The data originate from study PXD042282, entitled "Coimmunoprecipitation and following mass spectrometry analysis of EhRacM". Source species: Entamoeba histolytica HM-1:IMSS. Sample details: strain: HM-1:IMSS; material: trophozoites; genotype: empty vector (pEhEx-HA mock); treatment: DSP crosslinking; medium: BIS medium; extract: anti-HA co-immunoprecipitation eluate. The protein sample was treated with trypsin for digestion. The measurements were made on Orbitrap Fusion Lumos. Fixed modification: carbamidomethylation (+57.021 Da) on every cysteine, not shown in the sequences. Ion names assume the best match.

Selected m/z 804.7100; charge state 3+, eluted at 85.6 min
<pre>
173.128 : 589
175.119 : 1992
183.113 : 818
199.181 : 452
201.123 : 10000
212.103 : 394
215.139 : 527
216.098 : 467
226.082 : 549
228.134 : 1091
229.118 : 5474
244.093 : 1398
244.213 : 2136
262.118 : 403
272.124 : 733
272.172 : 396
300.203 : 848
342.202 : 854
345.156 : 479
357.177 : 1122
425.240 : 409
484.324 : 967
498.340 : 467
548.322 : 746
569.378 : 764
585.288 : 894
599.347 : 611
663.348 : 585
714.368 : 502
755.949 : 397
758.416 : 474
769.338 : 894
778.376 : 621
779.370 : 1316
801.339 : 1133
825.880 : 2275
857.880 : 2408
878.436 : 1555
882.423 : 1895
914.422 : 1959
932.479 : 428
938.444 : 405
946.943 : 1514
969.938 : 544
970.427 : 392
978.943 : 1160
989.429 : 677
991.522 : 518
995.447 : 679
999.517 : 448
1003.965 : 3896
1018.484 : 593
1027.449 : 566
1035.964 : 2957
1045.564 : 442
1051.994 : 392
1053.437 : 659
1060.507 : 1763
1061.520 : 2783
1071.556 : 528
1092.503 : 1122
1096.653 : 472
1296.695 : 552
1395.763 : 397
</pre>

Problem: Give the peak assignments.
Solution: 175.119 is y1+ | 201.123 is a2+ | 216.098 is internal-NE-CO | 226.082 is internal-NE-H2O | 228.134 is internal-LN | 229.118 is b2+ | 244.093 is internal-NE | 342.202 is b3+ | 357.177 is internal-LNE | 484.324 is y4-CH4SO+ | 548.322 is y4+ | 585.288 is b5+ | 599.347 is y5-CH4SO+ | 663.348 is y5+ | 769.338 is y12-CH4SO++ | 778.376 is y6+ | 801.339 is y12++ | 825.880 is y13-CH4SO++ | 857.880 is y13++ | 882.423 is y14-CH4SO++ | 914.422 is y14++ | 946.943 is y15-CH4SO++ | 969.938 is y15-H2O++ | 970.427 is y15-NH3++ | 978.943 is y15++ | 989.429 is y8-CH4SO+ | 1003.965 is y16-CH4SO++ | 1027.449 is y16-NH3++ | 1035.964 is y16++ | 1053.437 is y8+ | 1060.507 is y17-CH4SO++ | 1092.503 is y17++

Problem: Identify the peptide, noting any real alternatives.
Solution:
1. DLLNEILNRYDCDDDM[Oxidation]LIR [0.99]
Looks chimeric with: DGVFSEVFHVNEADANLALLPR, 3+, precursor 805.07. Ions: 272.124 is b3+ | 272.172 is y2+ | 498.340 is y4+ | 569.378 is y5+ | 1296.695 is y12+ | 1395.763 is y13+